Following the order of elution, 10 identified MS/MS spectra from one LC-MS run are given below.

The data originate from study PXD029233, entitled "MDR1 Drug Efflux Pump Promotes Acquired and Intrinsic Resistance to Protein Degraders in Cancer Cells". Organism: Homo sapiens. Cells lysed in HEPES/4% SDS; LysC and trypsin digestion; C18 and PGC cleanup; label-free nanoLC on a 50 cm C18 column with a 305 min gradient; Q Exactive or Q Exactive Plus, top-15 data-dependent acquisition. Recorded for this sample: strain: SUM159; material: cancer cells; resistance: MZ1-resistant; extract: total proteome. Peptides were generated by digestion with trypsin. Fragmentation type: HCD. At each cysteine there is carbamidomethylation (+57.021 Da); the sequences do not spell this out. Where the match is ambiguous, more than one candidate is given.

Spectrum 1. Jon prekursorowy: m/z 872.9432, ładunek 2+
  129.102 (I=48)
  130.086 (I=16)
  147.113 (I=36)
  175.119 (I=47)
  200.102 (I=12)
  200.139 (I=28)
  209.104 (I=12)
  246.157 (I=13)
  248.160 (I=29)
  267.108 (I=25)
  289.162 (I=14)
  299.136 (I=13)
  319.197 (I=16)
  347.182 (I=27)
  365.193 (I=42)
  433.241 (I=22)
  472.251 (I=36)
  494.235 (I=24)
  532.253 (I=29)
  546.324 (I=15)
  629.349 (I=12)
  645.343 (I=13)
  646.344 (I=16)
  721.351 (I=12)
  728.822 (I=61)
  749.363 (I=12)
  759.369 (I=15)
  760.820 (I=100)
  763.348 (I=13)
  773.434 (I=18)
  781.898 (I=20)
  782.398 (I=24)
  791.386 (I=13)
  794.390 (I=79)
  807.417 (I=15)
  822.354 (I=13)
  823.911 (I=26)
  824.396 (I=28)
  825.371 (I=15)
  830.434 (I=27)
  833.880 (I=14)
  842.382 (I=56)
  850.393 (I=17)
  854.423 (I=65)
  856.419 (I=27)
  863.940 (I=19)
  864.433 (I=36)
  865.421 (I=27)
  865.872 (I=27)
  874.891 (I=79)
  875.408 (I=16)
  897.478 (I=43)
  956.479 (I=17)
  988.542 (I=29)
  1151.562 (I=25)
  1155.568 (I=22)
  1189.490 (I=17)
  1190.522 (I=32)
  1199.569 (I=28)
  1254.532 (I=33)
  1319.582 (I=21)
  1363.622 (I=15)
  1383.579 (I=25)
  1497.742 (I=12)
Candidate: AAQTAERLDQDINATK
Chance of being right: 90%
PTMs: none
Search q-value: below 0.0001
Order taken from the database: A1-D9, Q10-D11
Peak annotations: 129.102 [y_1-H2O+], 130.086 [y_1-NH3+], 147.113 [y_1+], 248.160 [y_2+], 319.197 [y_3+], 433.241 [y_4+], 546.324 [y_5+], 749.363 [b_14++], 791.386 [b_15-NH3++], 863.940 [precursor-H2O++], 864.433 [precursor-NH3++], 956.479 [b_9+], 1199.569 [b_11+], 1497.742 [b_14+]

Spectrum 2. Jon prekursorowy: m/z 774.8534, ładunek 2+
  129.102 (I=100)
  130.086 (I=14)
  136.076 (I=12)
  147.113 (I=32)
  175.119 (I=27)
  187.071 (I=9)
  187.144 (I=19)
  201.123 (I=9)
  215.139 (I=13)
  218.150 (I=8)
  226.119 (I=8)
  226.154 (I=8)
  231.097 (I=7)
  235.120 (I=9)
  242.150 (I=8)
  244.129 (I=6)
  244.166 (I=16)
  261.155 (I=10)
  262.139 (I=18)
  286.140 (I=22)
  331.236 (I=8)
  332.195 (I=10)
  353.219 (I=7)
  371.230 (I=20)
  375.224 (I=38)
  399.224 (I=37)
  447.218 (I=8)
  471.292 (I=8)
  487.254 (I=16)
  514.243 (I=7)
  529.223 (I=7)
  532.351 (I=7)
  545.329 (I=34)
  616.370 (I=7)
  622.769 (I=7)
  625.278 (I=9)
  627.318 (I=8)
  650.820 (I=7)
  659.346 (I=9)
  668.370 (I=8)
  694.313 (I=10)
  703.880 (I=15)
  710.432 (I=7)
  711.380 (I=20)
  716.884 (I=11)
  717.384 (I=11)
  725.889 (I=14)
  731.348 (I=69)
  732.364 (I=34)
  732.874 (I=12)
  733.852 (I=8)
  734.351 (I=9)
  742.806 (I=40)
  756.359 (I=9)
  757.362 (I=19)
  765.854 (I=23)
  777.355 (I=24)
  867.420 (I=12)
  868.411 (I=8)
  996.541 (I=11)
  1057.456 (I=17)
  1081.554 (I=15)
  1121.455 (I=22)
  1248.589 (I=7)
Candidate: EGIKPM(+15.99)WEDDANK
Chance of being right: 90%
PTMs: oxidation on M6
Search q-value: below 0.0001
Order taken from the database: E1-G2, P5-D9
Peak annotations: 129.102 [y_1-H2O+], 130.086 [y_1-NH3+], 147.113 [y_1+], 187.071 [b_2+], 244.129 [y_2-NH3+], 261.155 [y_2+], 332.195 [y_3+], 447.218 [y_4+], 625.278 [y_10++], 765.854 [precursor-H2O++], 1057.456 [y_9-CH4SO+], 1121.455 [y_9+]

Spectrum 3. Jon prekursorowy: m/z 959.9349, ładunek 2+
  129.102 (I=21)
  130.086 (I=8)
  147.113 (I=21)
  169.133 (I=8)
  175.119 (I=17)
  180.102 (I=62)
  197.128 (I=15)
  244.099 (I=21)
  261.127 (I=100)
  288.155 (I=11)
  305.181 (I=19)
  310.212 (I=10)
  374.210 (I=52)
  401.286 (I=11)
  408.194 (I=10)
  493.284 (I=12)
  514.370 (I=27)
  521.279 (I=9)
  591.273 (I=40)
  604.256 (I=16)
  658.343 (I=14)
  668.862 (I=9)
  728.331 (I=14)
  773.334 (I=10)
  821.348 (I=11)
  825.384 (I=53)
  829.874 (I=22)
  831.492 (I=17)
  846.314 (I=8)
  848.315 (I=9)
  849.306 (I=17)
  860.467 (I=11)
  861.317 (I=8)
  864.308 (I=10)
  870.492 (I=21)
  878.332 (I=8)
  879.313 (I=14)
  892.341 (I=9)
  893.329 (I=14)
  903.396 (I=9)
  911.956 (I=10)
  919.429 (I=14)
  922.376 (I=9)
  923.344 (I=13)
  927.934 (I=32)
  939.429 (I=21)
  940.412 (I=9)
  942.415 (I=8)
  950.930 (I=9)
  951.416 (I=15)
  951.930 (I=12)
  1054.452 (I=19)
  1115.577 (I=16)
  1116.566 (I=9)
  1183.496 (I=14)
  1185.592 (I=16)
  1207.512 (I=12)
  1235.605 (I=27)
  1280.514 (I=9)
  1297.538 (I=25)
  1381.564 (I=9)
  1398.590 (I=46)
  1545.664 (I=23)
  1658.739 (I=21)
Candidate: IM(+15.99)LFTNEDNPHGNDSAK
Chance of being right: 99%
PTMs: oxidation on M2
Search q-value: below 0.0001
Order taken from the database: G12-D14, S15-A16
Peak annotations: 129.102 [y_1-H2O+], 130.086 [y_1-NH3+], 147.113 [y_1+], 197.128 [b_2-CH4SO+], 261.127 [b_2+], 288.155 [y_3-NH3+], 305.181 [y_3+], 310.212 [b_3-CH4SO+], 374.210 [b_3+], 408.194 [int. M(+15.99)LF], 493.284 [a_4+], 521.279 [b_4+], 591.273 [y_6+], 728.331 [y_7+], 773.334 [y_14++], 825.384 [y_8+], 829.874 [y_15++], 903.396 [y_16++], 927.934 [precursor-CH4SO++], 939.429 [y_9+], 950.930 [precursor-H2O++], 951.416 [precursor-NH3++], 1054.452 [y_10+], 1183.496 [y_11+], 1280.514 [y_12-NH3+], 1297.538 [y_12+], 1381.564 [y_13-NH3+], 1398.590 [y_13+], 1545.664 [y_14+], 1658.739 [y_15+]

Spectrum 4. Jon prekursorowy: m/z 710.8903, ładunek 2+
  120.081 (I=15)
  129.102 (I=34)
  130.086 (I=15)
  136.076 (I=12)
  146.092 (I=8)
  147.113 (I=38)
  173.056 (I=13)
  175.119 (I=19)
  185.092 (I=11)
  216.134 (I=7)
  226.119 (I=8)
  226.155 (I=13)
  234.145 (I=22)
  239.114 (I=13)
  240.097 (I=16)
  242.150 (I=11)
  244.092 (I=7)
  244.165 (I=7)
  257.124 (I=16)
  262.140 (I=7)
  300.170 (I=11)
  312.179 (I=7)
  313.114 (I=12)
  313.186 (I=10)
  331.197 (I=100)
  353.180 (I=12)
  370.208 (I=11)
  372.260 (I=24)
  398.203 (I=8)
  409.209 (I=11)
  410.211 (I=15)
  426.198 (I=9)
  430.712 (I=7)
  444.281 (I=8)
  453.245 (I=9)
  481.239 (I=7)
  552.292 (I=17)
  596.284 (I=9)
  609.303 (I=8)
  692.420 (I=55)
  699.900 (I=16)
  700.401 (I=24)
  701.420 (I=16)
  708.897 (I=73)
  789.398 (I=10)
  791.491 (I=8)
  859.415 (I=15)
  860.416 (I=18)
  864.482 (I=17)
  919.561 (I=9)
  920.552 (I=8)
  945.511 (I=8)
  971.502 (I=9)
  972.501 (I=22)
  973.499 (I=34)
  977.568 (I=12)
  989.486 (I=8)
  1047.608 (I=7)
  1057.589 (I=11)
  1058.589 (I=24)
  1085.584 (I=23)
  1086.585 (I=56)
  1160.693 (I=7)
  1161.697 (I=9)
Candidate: ENSLLYSEIPKK
Chance of being right: 90%
PTMs: none
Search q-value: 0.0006
Order taken from the database: E1-N2, S3-L4, S7-I9, P10-K11
Peak annotations: 129.102 [y_1-H2O+], 130.086 [y_1-NH3+], 136.076 [Y immonium], 147.113 [y_1+], 244.092 [b_2+], 313.114 [b_3-H2O+], 372.260 [y_3+], 426.198 [b_4-H2O+], 701.420 [y_6+], 864.482 [y_7+], 977.568 [y_8+]

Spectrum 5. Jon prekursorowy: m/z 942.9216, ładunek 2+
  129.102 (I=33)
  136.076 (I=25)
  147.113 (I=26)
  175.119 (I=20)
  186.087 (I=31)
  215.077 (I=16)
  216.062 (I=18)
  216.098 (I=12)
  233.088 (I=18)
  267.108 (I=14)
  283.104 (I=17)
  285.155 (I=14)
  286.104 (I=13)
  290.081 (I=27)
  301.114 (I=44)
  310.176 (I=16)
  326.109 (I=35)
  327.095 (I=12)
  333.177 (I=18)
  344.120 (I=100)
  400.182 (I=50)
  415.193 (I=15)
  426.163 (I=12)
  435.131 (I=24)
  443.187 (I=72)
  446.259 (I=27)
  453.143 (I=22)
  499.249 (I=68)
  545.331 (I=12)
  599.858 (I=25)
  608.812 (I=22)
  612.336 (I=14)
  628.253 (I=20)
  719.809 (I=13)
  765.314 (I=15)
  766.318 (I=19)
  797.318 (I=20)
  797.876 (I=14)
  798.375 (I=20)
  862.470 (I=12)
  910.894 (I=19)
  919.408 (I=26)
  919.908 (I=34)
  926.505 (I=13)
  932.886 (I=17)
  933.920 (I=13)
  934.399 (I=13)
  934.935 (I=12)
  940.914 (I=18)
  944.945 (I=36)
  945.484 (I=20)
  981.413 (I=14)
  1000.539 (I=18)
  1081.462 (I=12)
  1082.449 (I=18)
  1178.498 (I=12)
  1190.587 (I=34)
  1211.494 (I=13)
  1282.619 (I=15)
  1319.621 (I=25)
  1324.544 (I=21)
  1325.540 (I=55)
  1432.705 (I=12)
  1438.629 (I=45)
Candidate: ECYLEGDQTSLYHAAK
Chance of being right: 90%
PTMs: only the fixed ones
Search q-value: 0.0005
Order taken from the database: E1-C2, G6-A15
Peak annotations: 129.102 [y_1-H2O+], 136.076 [Y immonium], 147.113 [y_1+], 290.081 [b_2+], 435.131 [b_3-H2O+], 453.143 [b_3+], 933.920 [precursor-H2O++], 1190.587 [y_11+], 1319.621 [y_12+], 1432.705 [y_13+]

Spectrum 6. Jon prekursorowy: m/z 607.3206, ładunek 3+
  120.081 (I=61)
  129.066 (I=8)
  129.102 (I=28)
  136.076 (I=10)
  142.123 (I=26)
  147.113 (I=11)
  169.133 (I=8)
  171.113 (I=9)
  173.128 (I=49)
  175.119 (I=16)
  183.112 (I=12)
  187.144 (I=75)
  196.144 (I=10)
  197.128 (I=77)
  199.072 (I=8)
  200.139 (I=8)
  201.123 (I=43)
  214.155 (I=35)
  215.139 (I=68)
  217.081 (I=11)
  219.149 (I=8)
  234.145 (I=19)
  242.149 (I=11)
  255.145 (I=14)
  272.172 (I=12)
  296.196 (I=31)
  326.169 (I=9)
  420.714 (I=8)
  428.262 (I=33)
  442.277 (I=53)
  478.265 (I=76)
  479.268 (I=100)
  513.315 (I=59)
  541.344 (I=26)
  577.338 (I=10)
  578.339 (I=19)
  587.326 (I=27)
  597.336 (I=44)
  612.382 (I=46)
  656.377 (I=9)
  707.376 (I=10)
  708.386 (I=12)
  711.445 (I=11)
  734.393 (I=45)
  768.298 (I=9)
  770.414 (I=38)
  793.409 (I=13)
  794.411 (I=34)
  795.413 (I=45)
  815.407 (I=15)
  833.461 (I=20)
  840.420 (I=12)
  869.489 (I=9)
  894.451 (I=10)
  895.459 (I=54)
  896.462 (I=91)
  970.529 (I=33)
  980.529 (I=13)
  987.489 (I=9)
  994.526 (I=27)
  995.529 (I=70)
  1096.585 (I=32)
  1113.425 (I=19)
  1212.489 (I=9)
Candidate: KDPATQQAFVFGQNLR
Chance of being right: 90%
PTMs: none
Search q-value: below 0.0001
Order taken from the database: K1-A8, G12-L15
Peak annotations: 120.081 [F immonium], 175.119 [y_1+], 420.714 [b_8++], 587.326 [y_5+], 734.393 [y_6+], 833.461 [y_7+], 840.420 [b_8+], 980.529 [y_8+], 987.489 [b_9+]

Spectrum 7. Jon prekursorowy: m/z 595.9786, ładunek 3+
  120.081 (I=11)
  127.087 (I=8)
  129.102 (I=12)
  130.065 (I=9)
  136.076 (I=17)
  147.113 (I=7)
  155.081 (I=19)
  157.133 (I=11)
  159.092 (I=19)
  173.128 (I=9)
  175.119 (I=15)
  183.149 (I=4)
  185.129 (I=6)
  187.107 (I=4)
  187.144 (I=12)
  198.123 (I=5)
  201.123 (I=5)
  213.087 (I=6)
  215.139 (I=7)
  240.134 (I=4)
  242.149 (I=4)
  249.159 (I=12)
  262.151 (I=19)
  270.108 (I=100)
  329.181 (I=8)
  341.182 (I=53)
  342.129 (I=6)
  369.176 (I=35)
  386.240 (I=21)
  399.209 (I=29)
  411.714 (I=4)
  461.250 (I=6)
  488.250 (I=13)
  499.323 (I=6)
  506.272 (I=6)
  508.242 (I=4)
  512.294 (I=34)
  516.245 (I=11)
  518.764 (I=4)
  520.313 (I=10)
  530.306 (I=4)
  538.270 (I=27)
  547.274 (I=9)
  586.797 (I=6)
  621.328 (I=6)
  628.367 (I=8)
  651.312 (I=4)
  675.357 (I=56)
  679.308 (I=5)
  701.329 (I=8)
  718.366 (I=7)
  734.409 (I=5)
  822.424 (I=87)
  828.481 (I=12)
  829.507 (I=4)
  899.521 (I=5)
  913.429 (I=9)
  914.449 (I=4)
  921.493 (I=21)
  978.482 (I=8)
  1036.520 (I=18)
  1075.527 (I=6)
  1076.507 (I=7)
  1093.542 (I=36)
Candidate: KAEPM(+15.99)QWASLELPAAK
Chance of being right: 90%
PTMs: oxidation on M5
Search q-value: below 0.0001
Order taken from the database: K1-E3, P4-Q6, S9-L10, P13-A15
Peak annotations: 129.102 [y_1-H2O+], 147.113 [y_1+], 159.092 [W immonium], 201.123 [y_2-NH3+], 329.181 [b_3+], 386.240 [y_4+], 499.323 [y_5+], 628.367 [y_6+], 701.329 [b_6+], 828.481 [y_8+], 899.521 [y_9+]

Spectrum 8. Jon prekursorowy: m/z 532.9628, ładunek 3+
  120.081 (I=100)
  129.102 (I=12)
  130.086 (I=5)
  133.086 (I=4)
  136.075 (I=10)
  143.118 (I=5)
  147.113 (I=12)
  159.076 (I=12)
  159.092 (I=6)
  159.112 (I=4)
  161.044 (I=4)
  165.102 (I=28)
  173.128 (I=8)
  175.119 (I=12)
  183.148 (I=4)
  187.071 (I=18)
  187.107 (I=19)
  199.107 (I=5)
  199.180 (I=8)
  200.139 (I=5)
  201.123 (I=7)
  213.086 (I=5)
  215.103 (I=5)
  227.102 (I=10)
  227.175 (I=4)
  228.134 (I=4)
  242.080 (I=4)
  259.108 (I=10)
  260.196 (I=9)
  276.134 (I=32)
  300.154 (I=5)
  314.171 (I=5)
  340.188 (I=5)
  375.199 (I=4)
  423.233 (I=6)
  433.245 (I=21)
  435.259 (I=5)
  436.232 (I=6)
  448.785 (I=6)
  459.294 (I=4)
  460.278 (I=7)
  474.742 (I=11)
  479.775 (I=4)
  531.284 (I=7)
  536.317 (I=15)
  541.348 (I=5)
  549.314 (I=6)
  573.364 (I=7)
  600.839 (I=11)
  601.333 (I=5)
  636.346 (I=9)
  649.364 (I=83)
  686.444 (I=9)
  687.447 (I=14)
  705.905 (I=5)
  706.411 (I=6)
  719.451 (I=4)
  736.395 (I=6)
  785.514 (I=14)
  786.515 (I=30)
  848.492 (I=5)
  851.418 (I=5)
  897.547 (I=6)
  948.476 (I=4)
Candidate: DALPELLGLEAGSRR
Chance of being right: 99%
PTMs: none
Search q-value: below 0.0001
Order taken from the database: D1-A2, G8-R14
Peak annotations: 159.076 [a_2+], 175.119 [y_1+], 187.071 [b_2+], 300.154 [b_3+], 314.171 [int. LEA], 340.188 [int. LPE], 423.233 [y_8++], 433.245 [y_12+++], 479.775 [y_9++], 536.317 [y_10++], 600.839 [y_11++], 649.364 [y_12++], 705.905 [y_13++], 706.411 [y_13++ isotope]

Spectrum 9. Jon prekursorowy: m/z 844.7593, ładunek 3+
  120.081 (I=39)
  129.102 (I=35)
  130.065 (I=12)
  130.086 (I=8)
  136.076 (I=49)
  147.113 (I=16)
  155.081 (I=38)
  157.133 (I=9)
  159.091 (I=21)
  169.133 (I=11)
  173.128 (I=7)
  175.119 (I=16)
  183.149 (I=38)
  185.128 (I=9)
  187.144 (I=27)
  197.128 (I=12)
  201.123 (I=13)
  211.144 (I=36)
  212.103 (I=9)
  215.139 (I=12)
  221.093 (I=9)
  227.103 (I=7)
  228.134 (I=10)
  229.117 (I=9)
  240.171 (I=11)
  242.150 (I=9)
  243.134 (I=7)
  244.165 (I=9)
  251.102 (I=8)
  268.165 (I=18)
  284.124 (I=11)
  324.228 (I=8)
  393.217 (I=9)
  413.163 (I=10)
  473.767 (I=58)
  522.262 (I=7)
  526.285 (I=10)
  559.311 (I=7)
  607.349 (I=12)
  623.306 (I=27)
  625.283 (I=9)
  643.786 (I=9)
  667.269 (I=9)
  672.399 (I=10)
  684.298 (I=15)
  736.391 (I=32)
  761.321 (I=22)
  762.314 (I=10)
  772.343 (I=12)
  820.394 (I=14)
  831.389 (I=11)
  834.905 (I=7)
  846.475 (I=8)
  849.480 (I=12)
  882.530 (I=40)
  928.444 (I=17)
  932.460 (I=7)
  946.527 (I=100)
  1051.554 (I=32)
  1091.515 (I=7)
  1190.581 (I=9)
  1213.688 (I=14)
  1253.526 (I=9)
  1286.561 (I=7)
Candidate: YGSYNVFWTSNPGLPLLTEM(+15.99)VK
Chance of being right: 90%
PTMs: oxidation on M20
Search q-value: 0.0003
Order taken from the database: Y1-G2, S3-V6, F7-N11, P12-L14, M20-V21
Peak annotations: 120.081 [F immonium], 129.102 [y_1-H2O+], 130.086 [y_1-NH3+], 136.076 [Y immonium], 147.113 [y_1+], 159.091 [W immonium], 221.093 [b_2+], 268.165 [int. PGL], 324.228 [int. LPL], 393.217 [y_3+], 473.767 [y_8++], 522.262 [y_4+], 559.311 [y_5-CH4SO+], 607.349 [y_11++], 623.306 [y_5+], 667.269 [b_6-NH3+], 684.298 [b_6+], 736.391 [y_6+], 849.480 [y_7+], 882.530 [y_8-CH4SO+], 946.527 [y_8+], 1213.688 [y_11+]

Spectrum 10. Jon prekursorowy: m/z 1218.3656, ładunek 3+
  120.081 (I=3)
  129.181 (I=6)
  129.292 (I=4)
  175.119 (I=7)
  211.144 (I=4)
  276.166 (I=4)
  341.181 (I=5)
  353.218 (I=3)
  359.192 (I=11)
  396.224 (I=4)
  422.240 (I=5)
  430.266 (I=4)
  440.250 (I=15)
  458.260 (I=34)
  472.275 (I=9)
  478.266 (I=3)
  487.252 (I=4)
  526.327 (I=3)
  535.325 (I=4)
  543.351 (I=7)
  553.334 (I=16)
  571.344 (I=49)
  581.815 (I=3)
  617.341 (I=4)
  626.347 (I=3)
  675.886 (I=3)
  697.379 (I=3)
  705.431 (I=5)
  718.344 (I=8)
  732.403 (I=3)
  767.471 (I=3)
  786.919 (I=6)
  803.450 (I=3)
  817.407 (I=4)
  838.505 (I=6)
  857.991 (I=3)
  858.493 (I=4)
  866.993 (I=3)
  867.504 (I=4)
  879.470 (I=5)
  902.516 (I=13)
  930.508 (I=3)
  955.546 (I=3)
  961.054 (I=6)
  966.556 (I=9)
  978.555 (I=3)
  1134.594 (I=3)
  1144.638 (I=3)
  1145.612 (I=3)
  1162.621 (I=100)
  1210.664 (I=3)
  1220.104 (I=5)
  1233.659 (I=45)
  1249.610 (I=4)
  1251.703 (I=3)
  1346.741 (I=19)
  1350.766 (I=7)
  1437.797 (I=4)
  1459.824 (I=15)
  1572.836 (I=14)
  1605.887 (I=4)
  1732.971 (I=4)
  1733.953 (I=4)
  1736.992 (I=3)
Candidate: VLSSAIPVAGAPLVTATTTAVSSVLLAPSVFQQTVTR
Chance of being right: 90%
PTMs: none
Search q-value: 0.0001
Order taken from the database: V1-A5, P7-V8, G10-A11, P12-V21, S22-V24, P28-S29, Q32-V35
Peak annotations: 120.081 [F immonium], 175.119 [y_1+], 211.144 [int. IP], 276.166 [y_2+], 359.192 [int. LSSA], 396.224 [int. PVAGA], 430.266 [a_5+], 440.250 [b_5-H2O+], 458.260 [b_5+], 543.351 [a_6+], 553.334 [b_6-H2O+], 571.344 [b_6+], 581.815 [y_10++], 617.341 [y_11++], 732.403 [y_6+], 767.471 [b_8+], 838.505 [b_9+], 857.991 [y_16-H2O++], 858.493 [y_16-H2O++ isotope], 866.993 [y_16++], 879.470 [y_7+], 966.556 [b_11+], 978.555 [y_8+], 1145.612 [y_10-NH3+], 1162.621 [y_10+], 1233.659 [y_11+], 1346.741 [y_12+], 1459.824 [y_13+], 1732.971 [y_16+]